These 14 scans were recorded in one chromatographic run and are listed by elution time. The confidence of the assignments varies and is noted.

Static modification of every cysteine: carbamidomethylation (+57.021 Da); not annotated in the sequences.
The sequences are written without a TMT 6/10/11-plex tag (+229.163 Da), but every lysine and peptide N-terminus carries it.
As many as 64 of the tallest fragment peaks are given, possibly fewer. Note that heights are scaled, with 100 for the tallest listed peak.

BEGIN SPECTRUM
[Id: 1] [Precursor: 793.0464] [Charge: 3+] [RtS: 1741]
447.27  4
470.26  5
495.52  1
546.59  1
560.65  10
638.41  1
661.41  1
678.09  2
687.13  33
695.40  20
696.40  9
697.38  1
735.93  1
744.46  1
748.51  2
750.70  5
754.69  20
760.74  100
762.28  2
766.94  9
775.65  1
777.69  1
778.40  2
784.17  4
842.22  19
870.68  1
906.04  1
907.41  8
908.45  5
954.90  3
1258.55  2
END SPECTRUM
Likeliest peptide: GHAGGQRPEPSS[Phospho]PDGPAPPTR (confidence 0.80); or GHAGGQRPEPS[Phospho]SPDGPAPPTR (confidence 0.05)
The fragments leave the site open.
Organism: Mus musculus
Peak identities, taking the likeliest candidate:
  470.26 y4
  638.41 y6
  695.40 y7
  907.41 y9
  1258.55 y12
  447.27 b7(2+)
  560.65 b9(2+)
  784.17 b13(2+)
  842.22 b14(2+)
  954.90 b17(2+)
  687.13 b12-98(2+)
  760.74 precursor-98(3+)
  696.40 y7 isotope
  908.45 y9 isotope

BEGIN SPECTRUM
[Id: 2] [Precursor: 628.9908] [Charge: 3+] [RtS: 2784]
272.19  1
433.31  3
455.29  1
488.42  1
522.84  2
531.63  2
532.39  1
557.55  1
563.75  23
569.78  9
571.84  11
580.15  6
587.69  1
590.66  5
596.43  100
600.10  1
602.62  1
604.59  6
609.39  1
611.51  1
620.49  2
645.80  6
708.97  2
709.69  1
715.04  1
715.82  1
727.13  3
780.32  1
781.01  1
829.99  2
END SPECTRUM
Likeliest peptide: KRS[Phospho]YS[Phospho]PDGK (confidence 0.55); or KRSY[Phospho]S[Phospho]PDGK (confidence 0.25); or KRS[Phospho]Y[Phospho]SPDGK (confidence 0.05)
The fragments leave the site open.
Peak identities, taking the likeliest candidate:
  433.31 y2
  727.13 b7(2+)
  571.84 y7(2+) or b5-98(2+)
  596.43 precursor-98(3+)

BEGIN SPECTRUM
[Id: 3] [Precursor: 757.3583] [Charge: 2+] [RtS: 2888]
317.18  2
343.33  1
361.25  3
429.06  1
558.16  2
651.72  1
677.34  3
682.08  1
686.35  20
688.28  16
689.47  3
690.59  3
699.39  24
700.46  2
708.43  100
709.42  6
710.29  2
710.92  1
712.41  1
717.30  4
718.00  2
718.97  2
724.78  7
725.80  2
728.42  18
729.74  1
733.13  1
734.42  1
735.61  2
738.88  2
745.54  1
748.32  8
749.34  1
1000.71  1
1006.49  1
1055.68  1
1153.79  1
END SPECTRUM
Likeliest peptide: SIQTS[Phospho]PTEEGR (confidence 0.70); or SIQT[Phospho]SPTEEGR (confidence 0.20)
The fragments leave the site open.
Organism: Mus musculus
Peak identities, taking the likeliest candidate:
  361.25 y3
  688.28 y6
  728.42 b5-98
  708.43 precursor-98(2+)
  748.32 precursor-18(2+)
  689.47 y6 isotope

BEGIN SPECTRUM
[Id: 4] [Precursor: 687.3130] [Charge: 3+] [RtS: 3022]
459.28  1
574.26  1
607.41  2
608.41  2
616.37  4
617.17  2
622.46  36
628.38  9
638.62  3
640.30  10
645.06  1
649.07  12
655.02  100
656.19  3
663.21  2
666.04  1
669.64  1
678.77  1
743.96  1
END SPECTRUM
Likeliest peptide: KSS[Phospho]TS[Phospho]FDDDAGRR (confidence 0.20); or KS[Phospho]STS[Phospho]FDDDAGRR (confidence 0.20); or KS[Phospho]S[Phospho]TSFDDDAGRR (confidence 0.20); or KSS[Phospho]T[Phospho]SFDDDAGRR (confidence 0.10)
The fragments leave the site open.
Peak identities, taking the likeliest candidate:
  655.02 precursor-98(3+)

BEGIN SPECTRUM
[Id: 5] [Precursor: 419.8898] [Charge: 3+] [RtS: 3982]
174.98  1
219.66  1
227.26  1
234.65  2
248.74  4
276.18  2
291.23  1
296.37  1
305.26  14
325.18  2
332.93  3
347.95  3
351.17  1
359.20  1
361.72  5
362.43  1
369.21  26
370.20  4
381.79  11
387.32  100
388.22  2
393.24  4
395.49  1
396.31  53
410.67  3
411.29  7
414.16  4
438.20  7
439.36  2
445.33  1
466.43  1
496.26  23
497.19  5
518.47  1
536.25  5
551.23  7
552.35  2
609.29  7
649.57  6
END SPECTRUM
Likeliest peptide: EHLLS[Phospho]PPR (confidence 0.99)
Backbone bonds with an ion: 4 of 7 | Organism: Mus musculus
Peak identities:
  369.21 y3
  536.25 y4
  381.79 y6(2+)
  496.26 b2
  248.74 b2(2+)
  609.29 b3
  305.26 b3(2+)
  361.72 b4(2+)
  438.20 y4-98
  551.23 y5-98
  276.18 y5-98(2+)
  332.93 y6-98(2+)
  396.31 b5-98(2+)
  387.32 precursor-98(3+)
  370.20 y3 isotope
  439.36 y4-98 isotope
  497.19 b2 isotope
  552.35 y5-98 isotope

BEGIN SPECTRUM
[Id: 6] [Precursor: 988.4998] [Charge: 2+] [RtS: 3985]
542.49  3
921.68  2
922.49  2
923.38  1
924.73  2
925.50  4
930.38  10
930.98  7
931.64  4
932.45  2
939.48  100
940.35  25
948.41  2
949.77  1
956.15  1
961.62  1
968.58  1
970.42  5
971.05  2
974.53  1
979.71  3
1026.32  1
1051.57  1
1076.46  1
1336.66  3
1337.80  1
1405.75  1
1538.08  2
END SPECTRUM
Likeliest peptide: SRS[Phospho]PSTESQLMSK (confidence 0.80); or S[Phospho]RSPSTESQLMSK (confidence 0.10)
The fragments leave the site open.
Organism: Mus musculus
Peak identities, taking the likeliest candidate:
  1336.66 y10
  925.50 b6
  1405.75 y11-98
  542.49 b3-98
  939.48 precursor-98(2+)
  979.71 precursor-18(2+)
  1337.80 y10 isotope

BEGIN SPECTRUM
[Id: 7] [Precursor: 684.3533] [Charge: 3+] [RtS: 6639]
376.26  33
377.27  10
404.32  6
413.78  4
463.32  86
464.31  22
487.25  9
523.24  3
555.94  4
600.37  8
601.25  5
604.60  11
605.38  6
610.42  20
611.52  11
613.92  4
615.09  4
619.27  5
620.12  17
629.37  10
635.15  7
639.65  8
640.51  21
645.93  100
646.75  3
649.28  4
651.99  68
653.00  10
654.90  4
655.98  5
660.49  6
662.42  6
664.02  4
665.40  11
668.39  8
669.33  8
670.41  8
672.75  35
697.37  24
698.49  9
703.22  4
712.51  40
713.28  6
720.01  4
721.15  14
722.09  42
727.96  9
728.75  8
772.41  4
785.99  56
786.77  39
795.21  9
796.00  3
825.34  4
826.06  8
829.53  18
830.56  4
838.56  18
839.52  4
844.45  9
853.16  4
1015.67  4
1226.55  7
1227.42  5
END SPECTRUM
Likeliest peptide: TGVIQTS[Phospho]TEQSFSK (confidence 0.60); or TGVIQTST[Phospho]EQSFSK (confidence 0.35)
The fragments leave the site open.
Organism: Mus musculus
Peak identities, taking the likeliest candidate:
  376.26 y1
  463.32 y2
  610.42 y3
  697.37 y4
  662.42 y9(2+)
  487.25 b3
  600.37 b4
  829.53 b6
  1226.55 b9
  721.15 b11(2+)
  795.21 b12(2+)
  838.56 b13(2+)
  672.75 b11-98(2+)
  712.51 b11-18(2+)
  785.99 b12-18(2+)
  651.99 precursor-98(3+)
  377.27 y1 isotope
  464.31 y2 isotope
  698.49 y4 isotope
  830.56 b6 isotope
  1227.42 b9 isotope

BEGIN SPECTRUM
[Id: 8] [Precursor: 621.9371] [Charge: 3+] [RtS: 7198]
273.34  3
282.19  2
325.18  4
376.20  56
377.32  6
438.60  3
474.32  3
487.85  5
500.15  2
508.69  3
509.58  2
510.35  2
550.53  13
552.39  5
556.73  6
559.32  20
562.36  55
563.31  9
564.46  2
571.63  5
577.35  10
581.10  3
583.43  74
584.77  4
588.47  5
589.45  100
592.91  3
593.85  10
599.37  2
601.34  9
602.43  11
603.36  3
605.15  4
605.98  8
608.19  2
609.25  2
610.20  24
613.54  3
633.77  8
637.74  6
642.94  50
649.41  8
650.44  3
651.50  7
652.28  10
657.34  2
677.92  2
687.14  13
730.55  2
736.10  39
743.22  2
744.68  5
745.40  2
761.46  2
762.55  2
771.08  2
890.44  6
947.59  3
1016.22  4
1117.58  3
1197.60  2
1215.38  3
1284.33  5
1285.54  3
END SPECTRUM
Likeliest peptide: SGS[Phospho]GYEGS[Phospho]TSWK (confidence 0.60); or S[Phospho]GSGYEGS[Phospho]TSWK (confidence 0.30)
The fragments leave the site open.
Organism: Mus musculus
Peak identities, taking the likeliest candidate:
  376.20 y1
  562.36 y2
  649.41 y3
  487.85 y6(2+)
  552.39 y7(2+)
  633.77 y8(2+)
  761.46 b5
  890.44 b6
  474.32 b7(2+)
  1215.38 b9
  608.19 b9(2+)
  584.77 y8-98(2+)
  613.54 y9-98(2+)
  500.15 b4-98
  743.22 b5-18
  508.69 b8-98(2+)
  1117.58 b9-98
  559.32 b9-98(2+)
  642.94 b10-18(2+)
  736.10 b11-18(2+)
  589.45 precursor-98(3+)
  377.32 y1 isotope
  563.31 y2 isotope
  650.44 y3 isotope

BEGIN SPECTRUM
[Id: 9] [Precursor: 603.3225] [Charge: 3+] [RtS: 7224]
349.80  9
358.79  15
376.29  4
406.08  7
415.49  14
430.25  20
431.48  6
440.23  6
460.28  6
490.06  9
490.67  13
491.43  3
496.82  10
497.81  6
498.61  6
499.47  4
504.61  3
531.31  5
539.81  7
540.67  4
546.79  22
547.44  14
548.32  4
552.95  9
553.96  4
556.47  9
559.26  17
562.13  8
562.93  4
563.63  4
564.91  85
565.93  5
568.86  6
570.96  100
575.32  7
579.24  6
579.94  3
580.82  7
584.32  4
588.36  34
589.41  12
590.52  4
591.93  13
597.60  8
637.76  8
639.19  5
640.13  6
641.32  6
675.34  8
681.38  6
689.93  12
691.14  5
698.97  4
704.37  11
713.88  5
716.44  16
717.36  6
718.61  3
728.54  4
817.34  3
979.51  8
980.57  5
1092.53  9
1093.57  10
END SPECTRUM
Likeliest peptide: LLSTS[Phospho]PALQGTPASR (confidence 0.80); or LLST[Phospho]SPALQGTPASR (confidence 0.10); or LLS[Phospho]TSPALQGTPASR (confidence 0.05)
The fragments leave the site open.
Organism: Mus musculus
Peak identities, taking the likeliest candidate:
  430.25 y4
  531.31 y5
  588.36 y6
  716.44 y7
  358.79 y7(2+)
  415.49 y8(2+)
  979.51 b7
  1092.53 b8
  546.79 b8(2+)
  349.80 y7-18(2+)
  584.32 y12-98(2+)
  562.13 b9-98(2+)
  570.96 precursor-98(3+)
  597.60 precursor-18(3+)
  589.41 y6 isotope
  717.36 y7 isotope
  980.57 b7 isotope

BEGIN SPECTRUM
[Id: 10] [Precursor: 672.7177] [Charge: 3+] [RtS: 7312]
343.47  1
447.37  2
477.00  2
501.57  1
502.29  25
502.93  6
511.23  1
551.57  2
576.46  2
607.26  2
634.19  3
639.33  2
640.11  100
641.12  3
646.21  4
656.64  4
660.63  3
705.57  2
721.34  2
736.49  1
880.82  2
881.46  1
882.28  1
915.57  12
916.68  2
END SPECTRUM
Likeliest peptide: ISKFS[Phospho]PIEEAK (confidence 0.55); or IS[Phospho]KFSPIEEAK (confidence 0.40)
The fragments leave the site open.
Organism: Mus musculus
Peak identities, taking the likeliest candidate:
  705.57 y4
  915.57 y6
  656.64 b7(2+)
  502.29 b5-98(2+)
  640.11 precursor-98(3+)

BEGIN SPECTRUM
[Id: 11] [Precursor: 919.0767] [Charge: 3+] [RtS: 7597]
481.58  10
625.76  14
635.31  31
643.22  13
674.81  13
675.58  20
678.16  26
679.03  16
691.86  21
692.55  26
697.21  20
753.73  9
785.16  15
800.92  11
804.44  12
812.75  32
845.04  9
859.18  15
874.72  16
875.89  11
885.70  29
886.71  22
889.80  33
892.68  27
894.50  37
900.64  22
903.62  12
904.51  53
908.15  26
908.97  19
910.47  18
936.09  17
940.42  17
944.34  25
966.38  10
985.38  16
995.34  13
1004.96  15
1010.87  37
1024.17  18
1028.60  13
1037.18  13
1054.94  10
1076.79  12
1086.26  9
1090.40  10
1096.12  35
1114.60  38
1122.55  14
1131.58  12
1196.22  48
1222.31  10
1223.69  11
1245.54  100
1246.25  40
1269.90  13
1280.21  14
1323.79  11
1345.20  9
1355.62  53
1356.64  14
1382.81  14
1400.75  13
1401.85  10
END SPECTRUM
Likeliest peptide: TLSQS[Phospho]SESGTLPSGPPGHTMEVSC (confidence 0.25); or TLS[Phospho]QSSESGTLPSGPPGHTMEVSC (confidence 0.25); or TLSQSS[Phospho]ESGTLPSGPPGHTMEVSC (confidence 0.15); or TLSQSSES[Phospho]GTLPSGPPGHTMEVSC (confidence 0.10)
The fragments leave the site open.
Peak identities, taking the likeliest candidate:
  1114.60 y10
  1355.62 y13
  678.16 y13(2+)
  1400.75 b11
  1131.58 b20(2+)
  1196.22 b21(2+)
  1245.54 b22(2+)
  1280.21 b23-18(2+)
  1356.64 y13 isotope
  1401.85 b11 isotope

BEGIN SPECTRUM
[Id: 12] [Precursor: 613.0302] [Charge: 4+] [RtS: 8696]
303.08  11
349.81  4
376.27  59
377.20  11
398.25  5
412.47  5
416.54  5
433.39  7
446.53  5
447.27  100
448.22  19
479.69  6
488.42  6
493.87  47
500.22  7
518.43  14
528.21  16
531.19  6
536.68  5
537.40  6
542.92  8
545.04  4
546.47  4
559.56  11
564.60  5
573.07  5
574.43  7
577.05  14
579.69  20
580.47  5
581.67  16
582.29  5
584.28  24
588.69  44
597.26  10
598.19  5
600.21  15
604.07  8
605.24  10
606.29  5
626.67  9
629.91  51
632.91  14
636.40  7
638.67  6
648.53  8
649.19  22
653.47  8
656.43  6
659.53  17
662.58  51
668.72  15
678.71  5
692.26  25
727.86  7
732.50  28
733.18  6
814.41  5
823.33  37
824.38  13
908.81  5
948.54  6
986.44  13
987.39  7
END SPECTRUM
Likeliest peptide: ESS[Phospho]PLYS[Phospho]PGFSDSTSAAK (confidence 0.65); or ES[Phospho]SPLYS[Phospho]PGFSDSTSAAK (confidence 0.15); or ESS[Phospho]PLYSPGFS[Phospho]DSTSAAK (confidence 0.05)
The fragments leave the site open.
Organism: Mus musculus
Peak identities, taking the likeliest candidate:
  376.27 y1
  447.27 y2
  518.43 y3
  600.21 y10(2+)
  649.19 y11(2+)
  732.50 y12(2+)
  823.33 b5
  986.44 b6
  493.87 b6(2+)
  727.86 b10(2+)
  692.26 b4-18
  605.24 b9-98(2+) or y4
  588.69 precursor-98(4+)
  377.20 y1 isotope
  448.22 y2 isotope
  824.38 b5 isotope
  987.39 b6 isotope

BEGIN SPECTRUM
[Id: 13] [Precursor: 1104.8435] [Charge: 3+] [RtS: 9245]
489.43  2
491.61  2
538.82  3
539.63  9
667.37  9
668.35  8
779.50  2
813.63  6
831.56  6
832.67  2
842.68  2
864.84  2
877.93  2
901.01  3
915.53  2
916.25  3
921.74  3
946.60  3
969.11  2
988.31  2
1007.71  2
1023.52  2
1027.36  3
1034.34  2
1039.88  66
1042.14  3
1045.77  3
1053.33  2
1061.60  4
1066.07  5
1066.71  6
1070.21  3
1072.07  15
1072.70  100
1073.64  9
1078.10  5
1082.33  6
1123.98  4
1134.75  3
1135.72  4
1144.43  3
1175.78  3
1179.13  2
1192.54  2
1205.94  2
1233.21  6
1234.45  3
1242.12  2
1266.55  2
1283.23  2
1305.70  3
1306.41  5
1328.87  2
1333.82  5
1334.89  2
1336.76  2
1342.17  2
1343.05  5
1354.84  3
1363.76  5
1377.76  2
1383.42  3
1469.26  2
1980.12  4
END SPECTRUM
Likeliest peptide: FIDKDQQPS[Phospho]GS[Phospho]EGEDDDAEAALK (confidence 0.99)
Backbone bonds with an ion: 7 of 22 | Organism: Mus musculus
Peak identities:
  489.43 y2
  831.56 y6
  946.60 y7
  1061.60 y8
  1354.84 y20(2+)
  539.63 b5(2+)
  1333.82 b7
  667.37 b7(2+)
  813.63 y6-18
  1192.54 b17-98(2+)
  1363.76 b21-98(2+)
  1072.07 precursor-98(3+)
  832.67 y6 isotope
  1334.89 b7 isotope

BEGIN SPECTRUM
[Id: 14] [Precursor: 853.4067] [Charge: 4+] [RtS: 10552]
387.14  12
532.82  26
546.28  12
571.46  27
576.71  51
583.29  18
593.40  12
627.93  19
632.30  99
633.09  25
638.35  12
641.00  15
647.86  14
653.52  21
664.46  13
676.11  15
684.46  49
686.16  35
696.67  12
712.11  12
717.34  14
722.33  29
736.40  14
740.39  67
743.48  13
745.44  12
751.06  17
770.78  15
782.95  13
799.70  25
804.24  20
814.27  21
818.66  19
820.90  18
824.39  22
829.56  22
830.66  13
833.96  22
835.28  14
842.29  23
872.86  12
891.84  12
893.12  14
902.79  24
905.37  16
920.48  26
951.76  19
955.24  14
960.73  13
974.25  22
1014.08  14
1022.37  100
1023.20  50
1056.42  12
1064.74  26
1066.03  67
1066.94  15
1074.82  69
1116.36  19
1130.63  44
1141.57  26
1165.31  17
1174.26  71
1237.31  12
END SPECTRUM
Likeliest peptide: YIFSPGGLSESPGQLEQQPES[Phospho]PLNENQR (confidence 0.99)
Backbone bonds with an ion: 9 of 27 | Organism: Mus musculus
Peak identities:
  546.28 y4
  632.30 y10(2+)
  974.25 y16(2+)
  1022.37 y17(2+)
  1066.03 y18(2+)
  1130.63 y19(2+)
  1174.26 y20(2+)
  653.52 b3
  740.39 b4
  1064.74 b8
  684.46 b11(2+)
  1074.82 b18(2+)
  722.33 b4-18

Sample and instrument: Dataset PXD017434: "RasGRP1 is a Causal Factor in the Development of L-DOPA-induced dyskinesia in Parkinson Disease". Origin (species): Mus musculus. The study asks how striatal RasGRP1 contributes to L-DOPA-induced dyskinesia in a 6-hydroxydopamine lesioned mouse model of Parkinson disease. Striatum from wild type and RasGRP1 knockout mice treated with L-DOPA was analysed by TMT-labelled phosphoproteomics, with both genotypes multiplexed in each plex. Striatum lysed in RIPA, acetone precipitated, reduced/alkylated, trypsin digested, TMT labelled and pooled; phosphopeptides enriched with Fe-NTA; nanoLC on PepMap C18 (240 min gradient), Orbitrap Fusion SPS-MS3. Sample details: material: striatum; treatment: L-DOPA; extract: phosphopeptide enrichment (Fe-NTA). enzyme=trypsin. Instrument used: Orbitrap Fusion. Fragmentation used: CID. Low-resolution MS/MS; allow 0.5 m/z on fragment masses.